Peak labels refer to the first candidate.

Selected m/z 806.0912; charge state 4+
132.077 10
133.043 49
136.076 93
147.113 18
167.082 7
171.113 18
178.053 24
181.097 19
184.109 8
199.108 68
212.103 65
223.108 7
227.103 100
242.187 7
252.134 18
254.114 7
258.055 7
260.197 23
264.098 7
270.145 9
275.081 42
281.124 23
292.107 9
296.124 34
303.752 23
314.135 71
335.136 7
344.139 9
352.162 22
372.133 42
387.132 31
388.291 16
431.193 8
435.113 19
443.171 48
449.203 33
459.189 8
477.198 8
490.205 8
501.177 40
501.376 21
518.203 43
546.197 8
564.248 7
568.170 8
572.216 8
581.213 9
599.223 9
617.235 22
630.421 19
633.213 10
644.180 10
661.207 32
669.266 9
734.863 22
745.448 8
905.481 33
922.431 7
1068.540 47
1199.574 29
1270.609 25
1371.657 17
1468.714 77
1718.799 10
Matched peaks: 147.113 -> y1 +K, 260.197 -> y2 +L, 388.291 -> y3 +K, 501.376 -> y4 +L, 630.421 -> y5 +E, 745.448 -> y6 +D, 905.481 -> y7 +C[Carbamidomethyl], 1068.540 -> y8 +Y, 1199.574 -> y9 +M, 1270.609 -> y10 +A, 1371.657 -> y11 +T, 1468.714 -> y12 +P, 734.863 -> y12²⁺, 1718.799 -> y14 +SY, 546.197 -> b5, 617.235 -> b6 +A, 242.187 -> y2-H2O, 254.114 -> b3-H2O, 599.223 -> b6-H2O, 518.203 -> a5, 252.134 -> internal PTA-H2O, 270.145 -> internal PTA, 296.124 -> internal PES-H2O, 314.135 -> internal PES, 372.133 -> internal PNC[Carbamidomethyl], 387.132 -> internal PEC[Carbamidomethyl], 435.113 -> internal C[Carbamidomethyl]NC[Carbamidomethyl], 443.171 -> internal PNC[Carbamidomethyl]A, 449.203 -> internal SYPT, 477.198 -> internal PESY, 501.177 -> internal PEC[Carbamidomethyl]N, 564.248 -> internal PTAMY, 568.170 -> internal YC[Carbamidomethyl]DE, 661.207 -> internal PEC[Carbamidomethyl]NC[Carbamidomethyl], 669.266 -> internal PNC[Carbamidomethyl]APE, 133.043 -> C(cam) immonium, 136.076 -> Y immonium
What it could be:
- SSPNC[Carbamidomethyl]APEC[Carbamidomethyl]NC[Carbamidomethyl]PESYPTAMYC[Carbamidomethyl]DELKLK - very high
Modifications: carbamidomethylation on C5, carbamidomethylation on C9, carbamidomethylation on C11 and carbamidomethylation on C21; Molecular formula: C133H205N35O48S5; Error: +2.4 ppm; Share of listed intensity explained: 65%; Bond coverage: 15 of 26; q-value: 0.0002; Precursor neutral mass: 3220.336 Da; Order taken from the database: S1-C5, P7-E13, S14-Y15

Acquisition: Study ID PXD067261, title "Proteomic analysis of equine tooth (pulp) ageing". Species: Equus caballus. Sample details: material: dental pulp of cheek tooth; extract: guanidine hydrochloride extract. Proteins were subjected to digestion with trypsin. Instrument of acquisition: Q Exactive HF.